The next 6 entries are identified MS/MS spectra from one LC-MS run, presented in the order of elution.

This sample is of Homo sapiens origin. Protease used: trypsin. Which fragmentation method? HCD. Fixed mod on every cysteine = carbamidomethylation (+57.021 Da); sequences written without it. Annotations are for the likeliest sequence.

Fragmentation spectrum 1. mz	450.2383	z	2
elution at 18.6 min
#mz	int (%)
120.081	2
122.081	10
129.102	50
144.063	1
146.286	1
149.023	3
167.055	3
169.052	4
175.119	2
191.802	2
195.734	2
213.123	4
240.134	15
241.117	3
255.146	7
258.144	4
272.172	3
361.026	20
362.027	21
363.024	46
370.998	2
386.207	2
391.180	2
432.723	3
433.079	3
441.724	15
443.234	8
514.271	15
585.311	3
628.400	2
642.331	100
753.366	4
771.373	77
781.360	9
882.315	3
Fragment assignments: 175.119 y1 +R, 272.172 y2 +P, 443.234 y4 +GN, 585.311 y6 +AA, 642.331 y7 +G, 771.373 y8 +E, 258.144 b2 +KE, 386.207 b4 +GA, 255.146 y2-NH3, 753.366 y8-H2O, 240.134 b2-H2O, 241.117 b2-NH3, 441.724 p-NH3++
ID: KEGAAGNPR
Confidence: 99%
Monoisotopic mass: 898.4621 Da
Explained intensity: 54%
Neutral mass: 898.462 Da
Residues whose order the peaks leave open: G6-N7

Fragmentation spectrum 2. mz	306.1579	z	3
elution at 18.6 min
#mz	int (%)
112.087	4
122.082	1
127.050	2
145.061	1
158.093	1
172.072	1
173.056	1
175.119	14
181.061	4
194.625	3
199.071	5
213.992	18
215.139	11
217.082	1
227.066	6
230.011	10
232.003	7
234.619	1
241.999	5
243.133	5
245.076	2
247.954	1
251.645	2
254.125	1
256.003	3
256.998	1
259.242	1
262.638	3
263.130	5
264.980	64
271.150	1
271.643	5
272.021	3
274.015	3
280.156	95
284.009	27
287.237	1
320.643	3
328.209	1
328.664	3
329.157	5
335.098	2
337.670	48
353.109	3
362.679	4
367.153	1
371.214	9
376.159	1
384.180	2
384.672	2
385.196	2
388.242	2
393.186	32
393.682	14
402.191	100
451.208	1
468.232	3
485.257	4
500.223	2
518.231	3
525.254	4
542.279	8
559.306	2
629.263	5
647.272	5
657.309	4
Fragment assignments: 175.119 y1 +R, 388.242 y3 +GR, 194.625 y3++, 251.645 y4++ +N, 559.306 y5 +G, 280.156 y5++, 337.670 y6++ +D, 402.191 y7++ +E, 243.133 b2 +IE, 158.093 y1-NH3, 371.214 y3-NH3, 485.257 y4-NH3, 542.279 y5-NH3, 271.643 y5-NH3++, 657.309 y6-NH3, 328.664 y6-H2O++, 329.157 y6-NH3++, 393.186 y7-H2O++, 393.682 y7-NH3++, 215.139 a2, 145.061 internal-DG-CO, 172.072 internal-GN, 173.056 internal-DG, 217.082 internal-ED-CO, 227.066 internal-ED-H2O, 245.076 internal-ED, 385.196 internal-GNGR, 112.087 imm. R-NH3
ID: IEDGNGRR
Confidence: 99%
Monoisotopic mass: 915.4522 Da
Explained intensity: 64%
Neutral mass: 915.452 Da
Residues whose order the peaks leave open: G6-R7

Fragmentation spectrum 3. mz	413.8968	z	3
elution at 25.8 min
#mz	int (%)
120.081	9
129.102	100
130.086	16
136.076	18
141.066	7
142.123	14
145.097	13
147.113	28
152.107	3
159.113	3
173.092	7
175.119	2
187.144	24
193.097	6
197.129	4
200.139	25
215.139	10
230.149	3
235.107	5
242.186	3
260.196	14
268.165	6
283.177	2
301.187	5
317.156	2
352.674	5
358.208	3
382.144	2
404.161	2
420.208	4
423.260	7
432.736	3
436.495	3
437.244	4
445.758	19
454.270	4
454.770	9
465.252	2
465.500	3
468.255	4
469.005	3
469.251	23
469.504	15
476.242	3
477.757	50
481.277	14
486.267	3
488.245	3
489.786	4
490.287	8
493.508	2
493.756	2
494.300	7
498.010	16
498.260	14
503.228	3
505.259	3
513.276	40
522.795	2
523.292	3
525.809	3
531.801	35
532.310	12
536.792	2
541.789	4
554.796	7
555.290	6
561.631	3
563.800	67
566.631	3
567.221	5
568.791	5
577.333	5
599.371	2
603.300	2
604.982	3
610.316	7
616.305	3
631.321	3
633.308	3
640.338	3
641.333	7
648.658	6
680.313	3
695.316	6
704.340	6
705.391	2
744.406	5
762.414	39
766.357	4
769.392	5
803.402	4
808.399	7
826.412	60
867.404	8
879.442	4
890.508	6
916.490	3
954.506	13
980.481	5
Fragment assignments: 147.113 y1 +K, 260.196 y2 +I, 423.260 y3 +Y, 494.300 y4 +A, 641.333 y5 +M[Oxidation], 769.392 y6 +Q, 826.412 y7 +G, 954.506 y8 +K, 477.757 y8++, 513.276 y9++ +A, 563.800 y10++ +T, 215.139 b2 +IT, 980.481 b9, 129.102 y1-H2O, 130.086 y1-NH3, 242.186 y2-H2O, 577.333 y5-CH4SO, 705.391 y6-CH4SO, 762.414 y7-CH4SO, 890.508 y8-CH4SO, 445.758 y8-CH4SO++, 481.277 y9-CH4SO++, 531.801 y10-CH4SO++, 554.796 y10-H2O++, 555.290 y10-NH3++, 197.129 b2-H2O, 268.165 b3-H2O, 454.270 b5-NH3, 916.490 b9-CH4SO, 187.144 a2, 145.097 internal-TA-CO, 173.092 internal-TA, 200.139 internal-AK, 235.107 internal-AY, 283.177 internal-TAK-H2O, 301.187 internal-TAK, 358.208 internal-TAKG, 382.144 internal-M[Oxidation]AY, 404.161 internal-GQM[Oxidation]A, 136.076 imm. Y
ID: ITAKGQM[Oxidation]AYIK
Confidence: 99%
Monoisotopic mass: 1238.6693 Da
Explained intensity: 69%
Neutral mass: 1238.669 Da
Residues whose order the peaks leave open: none

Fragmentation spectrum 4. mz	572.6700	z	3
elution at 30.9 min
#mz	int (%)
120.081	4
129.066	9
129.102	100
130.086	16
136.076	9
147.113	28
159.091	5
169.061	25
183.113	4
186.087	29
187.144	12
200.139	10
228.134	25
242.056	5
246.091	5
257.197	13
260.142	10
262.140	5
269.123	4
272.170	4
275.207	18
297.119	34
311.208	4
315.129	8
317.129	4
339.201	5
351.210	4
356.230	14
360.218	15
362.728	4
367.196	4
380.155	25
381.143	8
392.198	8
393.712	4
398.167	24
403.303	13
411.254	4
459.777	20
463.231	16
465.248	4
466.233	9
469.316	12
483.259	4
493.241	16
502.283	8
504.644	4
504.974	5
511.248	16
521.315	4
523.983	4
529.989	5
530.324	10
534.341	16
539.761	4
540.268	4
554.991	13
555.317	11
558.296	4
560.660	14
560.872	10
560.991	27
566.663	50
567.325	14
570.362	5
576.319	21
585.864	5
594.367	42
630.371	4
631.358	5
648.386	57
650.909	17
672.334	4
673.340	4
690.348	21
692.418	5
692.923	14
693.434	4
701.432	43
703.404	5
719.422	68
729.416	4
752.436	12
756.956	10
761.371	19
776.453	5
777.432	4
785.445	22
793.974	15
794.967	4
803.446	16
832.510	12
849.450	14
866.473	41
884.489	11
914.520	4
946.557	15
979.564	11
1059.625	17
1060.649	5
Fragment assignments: 147.113 y1 +K, 275.207 y2 +K, 403.303 y3 +K, 534.341 y4 +M, 648.386 y5 +N, 719.422 y6 +A, 360.218 y6++, 832.510 y7 +I, 946.557 y8 +N, 1059.625 y9 +L, 530.324 y9++, 594.367 y10++ +K, 650.909 y11++ +I, 701.432 y12++ +T, 793.974 y14++ +GQ, 315.129 b3 +EGQ, 884.489 b8, 785.445 b14++, 129.102 y1-H2O, 130.086 y1-NH3, 257.197 y2-H2O, 631.358 y5-NH3, 585.864 y10-NH3++, 692.418 y12-H2O++, 692.923 y12-NH3++, 756.956 y13-NH3++, 169.061 b2-H2O, 297.119 b3-H2O, 398.167 b4-H2O, 511.248 b5-H2O, 752.436 b7-H2O, 866.473 b8-H2O, 979.564 b9-H2O, 566.663 p-H2O+++, 186.087 internal-GQ, 200.139 internal-LN-CO, 228.134 internal-LN, 246.091 internal-NM, 260.142 internal-MK, 317.129 internal-ANM, 356.230 internal-KLN, 469.316 internal-IKLN, 502.283 internal-NMKK
ID: EGQTIKLNIANMKKK
Confidence: 90%
Monoisotopic mass: 1714.9764 Da
Explained intensity: 66%
Neutral mass: 1714.988 Da
Residues whose order the peaks leave open: G2-Q3

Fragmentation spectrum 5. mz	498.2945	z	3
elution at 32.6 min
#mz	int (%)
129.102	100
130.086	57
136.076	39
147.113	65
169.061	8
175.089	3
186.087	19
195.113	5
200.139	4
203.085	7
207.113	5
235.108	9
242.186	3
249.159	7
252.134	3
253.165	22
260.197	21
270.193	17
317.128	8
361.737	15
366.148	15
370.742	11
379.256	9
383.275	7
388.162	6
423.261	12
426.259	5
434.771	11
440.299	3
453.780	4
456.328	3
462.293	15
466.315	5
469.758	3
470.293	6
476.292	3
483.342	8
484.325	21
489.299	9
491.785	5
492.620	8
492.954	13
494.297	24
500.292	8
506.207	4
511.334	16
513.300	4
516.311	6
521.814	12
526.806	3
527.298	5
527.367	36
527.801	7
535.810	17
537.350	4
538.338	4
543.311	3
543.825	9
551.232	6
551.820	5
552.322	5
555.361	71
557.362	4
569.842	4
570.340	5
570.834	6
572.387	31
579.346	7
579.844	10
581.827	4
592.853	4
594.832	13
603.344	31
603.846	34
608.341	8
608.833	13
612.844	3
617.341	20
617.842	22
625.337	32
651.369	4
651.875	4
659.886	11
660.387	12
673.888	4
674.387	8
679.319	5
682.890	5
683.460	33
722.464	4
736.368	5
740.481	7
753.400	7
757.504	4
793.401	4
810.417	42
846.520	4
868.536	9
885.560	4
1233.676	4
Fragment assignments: 147.113 y1 +K, 260.197 y2 +I, 423.261 y3 +Y, 494.297 y4 +A, 625.337 y5 +M, 753.400 y6 +Q, 810.417 y7 +G, 469.758 y8++ +K, 270.193 b2 +LR, 383.275 b3 +I, 484.325 b4 +T, 555.361 b5 +A, 683.460 b6 +K, 740.481 b7 +G, 370.742 b7++, 868.536 b8 +Q, 434.771 b8++, 500.292 b9++ +M, 535.810 b10++ +A, 1233.676 b11 +Y, 617.341 b11++, 673.888 b12++ +I, 129.102 y1-H2O, 130.086 y1-NH3, 242.186 y2-H2O, 736.368 y6-NH3, 603.344 y11-H2O++, 253.165 b2-NH3, 466.315 b4-H2O, 537.350 b5-H2O, 538.338 b5-NH3, 722.464 b7-H2O, 361.737 b7-H2O++, 426.259 b8-NH3++, 526.806 b10-H2O++, 527.298 b10-NH3++, 608.341 b11-H2O++, 608.833 b11-NH3++, 456.328 a4, 527.367 a5, 492.620 p-NH3+++, 175.089 internal-MA-CO, 186.087 internal-GQ, 200.139 internal-AK, 203.085 internal-MA, 207.113 internal-AY-CO, 235.108 internal-AY, 317.128 internal-GQM, 366.148 internal-MAY, 388.162 internal-GQMA, 136.076 imm. Y, 492.954 p-NH3+++ M+1, 603.846 y11-H2O++ M+1, 617.842 b11++ M+1
ID: LRITAKGQMAYIK
Confidence: 99%
Monoisotopic mass: 1491.8596 Da
Explained intensity: 75%
Neutral mass: 1491.862 Da
Residues whose order the peaks leave open: L1-R2

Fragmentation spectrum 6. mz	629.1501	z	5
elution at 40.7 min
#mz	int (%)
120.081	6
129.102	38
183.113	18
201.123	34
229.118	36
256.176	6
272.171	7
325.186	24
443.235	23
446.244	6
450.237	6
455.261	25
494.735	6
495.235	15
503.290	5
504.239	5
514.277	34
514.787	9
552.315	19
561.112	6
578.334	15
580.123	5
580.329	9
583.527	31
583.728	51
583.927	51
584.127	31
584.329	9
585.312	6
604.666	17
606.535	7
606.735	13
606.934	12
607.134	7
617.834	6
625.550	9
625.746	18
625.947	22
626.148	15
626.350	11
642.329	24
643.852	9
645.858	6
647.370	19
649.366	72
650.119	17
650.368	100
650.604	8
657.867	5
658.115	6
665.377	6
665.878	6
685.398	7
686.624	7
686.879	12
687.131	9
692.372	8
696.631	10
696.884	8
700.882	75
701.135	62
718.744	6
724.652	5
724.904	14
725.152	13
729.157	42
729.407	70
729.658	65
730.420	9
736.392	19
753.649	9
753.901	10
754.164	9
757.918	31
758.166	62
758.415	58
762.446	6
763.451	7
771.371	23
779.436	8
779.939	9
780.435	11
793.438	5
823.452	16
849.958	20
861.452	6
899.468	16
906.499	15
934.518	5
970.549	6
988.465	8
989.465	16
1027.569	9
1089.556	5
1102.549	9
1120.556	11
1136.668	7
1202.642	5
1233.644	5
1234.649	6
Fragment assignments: 272.171 y2 +PR, 443.235 y4 +GN, 514.277 y5 +A, 585.312 y6 +A, 642.329 y7 +G, 771.371 y8 +E, 899.468 y9 +K, 450.237 y9++, 1027.569 y10 +K, 578.334 y11++ +K, 643.852 y12++ +M, 700.882 y13++ +N, 736.392 y14++ +A, 849.958 y16++ +NI, 906.499 y17++ +L, 604.666 y17+++, 970.549 y18++ +K, 647.370 y18+++, 718.744 y20+++ +TI, 780.435 y22+++ +GQ, 823.452 y23+++ +E, 583.527 y27^5, 606.535 y28^5 +D, 229.118 b2 +LD, 1089.556 b10, 1202.642 b11 +I, 665.878 b12++ +K, 779.436 b14++ +LN, 201.123 a2, 625.550 p-H2O^5, 625.746 p-NH3^5, 120.081 imm. F, 583.728 y27^5 M+1, 583.927 y27^5 M+2, 584.127 y27^5 M+3, 606.735 y28^5 M+1, 606.934 y28^5 M+2, 607.134 y28^5 M+3, 625.947 p-NH3^5 M+1, 626.148 p-NH3^5 M+2, 626.350 p-NH3^5 M+3, 779.939 b14++ M+1
ID: LDLGFKEGQTIKLNIANMKKKEGAAGNPR
Confidence: 99%
Monoisotopic mass: 3140.7128 Da
Explained intensity: 42%
Neutral mass: 3140.714 Da
Residues whose order the peaks leave open: L3-K6, G8-Q9, G26-N27, P28-R29